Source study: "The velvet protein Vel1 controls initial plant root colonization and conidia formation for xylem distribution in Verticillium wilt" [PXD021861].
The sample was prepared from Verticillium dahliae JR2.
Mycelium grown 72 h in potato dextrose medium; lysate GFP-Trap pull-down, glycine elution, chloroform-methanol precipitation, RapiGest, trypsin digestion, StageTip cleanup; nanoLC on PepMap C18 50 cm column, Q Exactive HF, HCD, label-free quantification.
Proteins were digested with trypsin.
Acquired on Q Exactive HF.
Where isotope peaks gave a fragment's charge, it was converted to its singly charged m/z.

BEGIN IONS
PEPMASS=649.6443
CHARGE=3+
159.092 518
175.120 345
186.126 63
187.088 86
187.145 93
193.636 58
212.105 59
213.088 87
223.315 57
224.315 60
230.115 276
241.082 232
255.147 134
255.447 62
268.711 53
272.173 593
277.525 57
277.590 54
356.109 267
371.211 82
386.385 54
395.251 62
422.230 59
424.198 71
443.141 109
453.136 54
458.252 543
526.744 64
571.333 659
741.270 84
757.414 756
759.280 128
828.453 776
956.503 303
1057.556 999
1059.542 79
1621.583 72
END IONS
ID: EEDSSQTITQAWLWPR [very strong, 99%]
Modified residues: none
Molecular formula: C86H127N23O29
Theoretical neutral mass: 1945.9170 Da
Matched intensity: 84%
Precursor neutral mass: 1945.911 Da
Peak labels: immonium W (159.092), y1 (175.120), internal QT-H2O (212.105), internal QT (230.115), b2-H2O (241.082), y2-NH3 (255.147), y2 (272.173), b3-H2O (356.109), internal AWL (371.211), b4-H2O (443.141), y3 (458.252), y4 (571.333), y5 (757.414), b7-H2O (759.280), y6 (828.453), y7 (956.503), y8 (1057.556)